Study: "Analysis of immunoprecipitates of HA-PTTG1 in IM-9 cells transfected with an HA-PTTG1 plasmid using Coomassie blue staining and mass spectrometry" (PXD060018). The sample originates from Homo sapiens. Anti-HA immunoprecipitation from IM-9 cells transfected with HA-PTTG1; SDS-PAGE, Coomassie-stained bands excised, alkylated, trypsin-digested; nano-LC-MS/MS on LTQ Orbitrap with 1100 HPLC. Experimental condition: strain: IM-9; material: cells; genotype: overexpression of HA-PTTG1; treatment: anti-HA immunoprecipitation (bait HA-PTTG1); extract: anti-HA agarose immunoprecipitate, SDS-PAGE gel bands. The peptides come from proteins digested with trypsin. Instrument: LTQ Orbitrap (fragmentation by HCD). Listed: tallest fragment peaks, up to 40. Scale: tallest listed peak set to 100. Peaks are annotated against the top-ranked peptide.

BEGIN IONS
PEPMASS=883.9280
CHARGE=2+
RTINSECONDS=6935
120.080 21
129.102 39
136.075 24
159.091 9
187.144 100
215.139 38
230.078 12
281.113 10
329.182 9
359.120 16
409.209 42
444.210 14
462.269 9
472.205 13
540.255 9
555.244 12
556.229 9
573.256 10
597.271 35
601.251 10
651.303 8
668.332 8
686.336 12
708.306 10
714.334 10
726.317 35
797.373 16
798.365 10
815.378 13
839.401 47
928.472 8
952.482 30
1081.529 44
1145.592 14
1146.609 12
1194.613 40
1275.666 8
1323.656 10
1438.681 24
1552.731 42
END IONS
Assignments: 281.113 = y2 +FD | 409.209 = y3 +K | 540.255 = y4 +M | 597.271 = y5 +G | 726.317 = y6 +E | 839.401 = y7 +I | 952.482 = y8 +I | 1081.529 = y9 +E | 1194.613 = y10 +L | 1323.656 = y11 +E | 1438.681 = y12 +D | 1552.731 = y13 +N | 215.139 = b2 +TL | 329.182 = b3 +N | 444.210 = b4 +D | 573.256 = b5 +E | 686.336 = b6 +L | 815.378 = b7 +E | 928.472 = b8 +I | 708.306 = y6-H2O | 555.244 = b5-H2O | 556.229 = b5-NH3 | 668.332 = b6-H2O | 797.373 = b7-H2O | 798.365 = b7-NH3 | 187.144 = a2 | 230.078 = internal-ND | 359.120 = internal-NDE | 472.205 = internal-LNDE | 120.080 = immonium F
Putative peptide: TLNDELEIIEGMKFD [0.99]
Mods: none
Precursor error: -1.7 ppm
Bonds covered: 12 of 14
Protein match: 60 kDa heat shock protein, mitochondrial (HSPD1, P10809)
Residues: 206-220
Organism: Homo sapiens